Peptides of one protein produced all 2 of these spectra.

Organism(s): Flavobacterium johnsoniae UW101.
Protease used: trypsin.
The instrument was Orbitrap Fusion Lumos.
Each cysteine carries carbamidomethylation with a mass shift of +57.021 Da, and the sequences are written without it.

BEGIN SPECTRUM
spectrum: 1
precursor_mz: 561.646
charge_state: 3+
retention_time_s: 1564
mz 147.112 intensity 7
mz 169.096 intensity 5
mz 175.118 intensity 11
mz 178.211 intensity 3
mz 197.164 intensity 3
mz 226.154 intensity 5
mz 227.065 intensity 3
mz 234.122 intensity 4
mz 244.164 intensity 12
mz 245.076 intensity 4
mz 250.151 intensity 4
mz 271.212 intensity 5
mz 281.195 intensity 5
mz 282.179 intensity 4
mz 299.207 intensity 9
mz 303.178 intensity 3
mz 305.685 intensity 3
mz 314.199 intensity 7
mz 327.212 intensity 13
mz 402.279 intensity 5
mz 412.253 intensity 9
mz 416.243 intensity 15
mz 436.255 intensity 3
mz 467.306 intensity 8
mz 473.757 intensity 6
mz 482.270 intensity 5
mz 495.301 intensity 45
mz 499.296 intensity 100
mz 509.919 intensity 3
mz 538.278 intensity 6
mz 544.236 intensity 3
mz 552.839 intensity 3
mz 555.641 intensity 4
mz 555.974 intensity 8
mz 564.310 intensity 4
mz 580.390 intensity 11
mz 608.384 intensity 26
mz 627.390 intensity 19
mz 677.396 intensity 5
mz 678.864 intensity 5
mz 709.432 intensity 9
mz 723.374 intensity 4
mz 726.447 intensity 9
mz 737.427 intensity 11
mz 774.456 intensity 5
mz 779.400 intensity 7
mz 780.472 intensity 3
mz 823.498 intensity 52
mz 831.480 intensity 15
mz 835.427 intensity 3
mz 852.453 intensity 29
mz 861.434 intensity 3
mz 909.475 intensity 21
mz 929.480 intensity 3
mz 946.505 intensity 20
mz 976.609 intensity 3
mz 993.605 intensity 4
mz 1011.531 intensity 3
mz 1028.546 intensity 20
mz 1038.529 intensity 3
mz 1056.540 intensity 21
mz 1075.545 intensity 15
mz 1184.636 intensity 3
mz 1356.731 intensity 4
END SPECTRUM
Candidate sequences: {"RAVPAIEDGFKPVQR": "high, 99%"}
Annotation:
y1: 175.12
y2: 303.18
y4: 499.30
y4++: 250.15
y5: 627.39
y5++: 314.20
y6: 774.46
y7: 831.48
y7++: 416.24
y8: 946.51
y8++: 473.76
y9: 1075.55
y9++: 538.28
y12: 1356.73
y12++: 678.86
b3: 327.21
b5: 495.30
b6: 608.38
b7: 737.43
b8: 852.45
b9: 909.48
b10: 1056.54
b11: 1184.64
y4-NH3: 482.27
y5-NH3++: 305.69
y8-NH3: 929.48
b8-NH3: 835.43
b10-H2O: 1038.53
a5: 467.31
a6: 580.39
a7: 709.43
a10: 1028.55
precursor-H2O+++: 555.64
precursor-NH3+++: 555.97
int(PA): 169.10
int(KP): 226.15
int(ED-H2O): 227.07
int(ED): 245.08
int(PAI): 282.18

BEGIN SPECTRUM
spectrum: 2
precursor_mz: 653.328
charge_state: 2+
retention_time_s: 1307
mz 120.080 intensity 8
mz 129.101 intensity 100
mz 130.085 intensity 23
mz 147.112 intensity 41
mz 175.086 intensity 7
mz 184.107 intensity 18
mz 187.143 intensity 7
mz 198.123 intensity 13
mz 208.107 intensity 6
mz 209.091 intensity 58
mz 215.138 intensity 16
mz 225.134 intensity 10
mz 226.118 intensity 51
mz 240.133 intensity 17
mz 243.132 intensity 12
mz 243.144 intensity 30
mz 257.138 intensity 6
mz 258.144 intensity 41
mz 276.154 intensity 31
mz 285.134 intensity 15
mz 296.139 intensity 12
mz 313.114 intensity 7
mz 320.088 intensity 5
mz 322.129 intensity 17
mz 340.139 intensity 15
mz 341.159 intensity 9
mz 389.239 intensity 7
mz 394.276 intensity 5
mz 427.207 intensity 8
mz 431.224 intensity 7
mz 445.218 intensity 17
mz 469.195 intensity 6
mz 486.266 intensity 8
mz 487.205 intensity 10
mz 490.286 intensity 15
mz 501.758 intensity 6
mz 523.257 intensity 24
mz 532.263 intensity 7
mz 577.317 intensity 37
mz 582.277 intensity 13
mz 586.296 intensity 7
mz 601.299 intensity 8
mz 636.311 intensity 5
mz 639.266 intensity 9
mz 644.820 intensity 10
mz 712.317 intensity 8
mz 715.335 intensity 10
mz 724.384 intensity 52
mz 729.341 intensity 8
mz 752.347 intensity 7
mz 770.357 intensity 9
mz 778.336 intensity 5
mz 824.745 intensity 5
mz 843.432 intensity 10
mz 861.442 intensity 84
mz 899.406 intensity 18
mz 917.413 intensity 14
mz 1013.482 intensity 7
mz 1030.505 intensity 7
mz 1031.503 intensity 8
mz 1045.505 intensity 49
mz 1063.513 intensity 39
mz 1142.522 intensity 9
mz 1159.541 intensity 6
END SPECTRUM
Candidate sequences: {"NKW[Oxidation]HFSTLEK": "fairly high, 90%"}
Annotation:
y1: 147.11
y2: 276.15
y3: 389.24
y4: 490.29
y5: 577.32
y6: 724.38
y7: 861.44
y7++: 431.22
y8: 1063.51
y8++: 532.26
b2: 243.14
b3: 445.22
b4: 582.28
b5: 729.34
b7: 917.41
b8: 1030.51
b9: 1159.54
y1-H2O: 129.10
y1-NH3: 130.09
y2-H2O: 258.14
y7-H2O: 843.43
y8-H2O: 1045.51
y8-H2O++: 523.26
b2-H2O: 225.13
b2-NH3: 226.12
b3-H2O: 427.21
b5-NH3: 712.32
b7-H2O: 899.41
b8-NH3: 1013.48
b9-NH3: 1142.52
precursor-NH3++: 644.82
int(TL-CO): 187.14
int(TL): 215.14
int(LE): 243.13
int(HF-CO): 257.14
int(HF): 285.13
int(W[Oxidation]H): 340.14
int(W[Oxidation]HF): 487.21
immonium F: 120.08
b8 isotope: 1031.50

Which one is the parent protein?
DNA topoisomerase (ATP-hydrolyzing) (Fjoh_2475, A5FH14).

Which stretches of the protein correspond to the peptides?
RAVPAIEDGFKPVQR (81-95), NKWHFSTLEK (397-406).

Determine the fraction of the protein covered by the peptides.
Covered: 25 of 906 residues = 3%.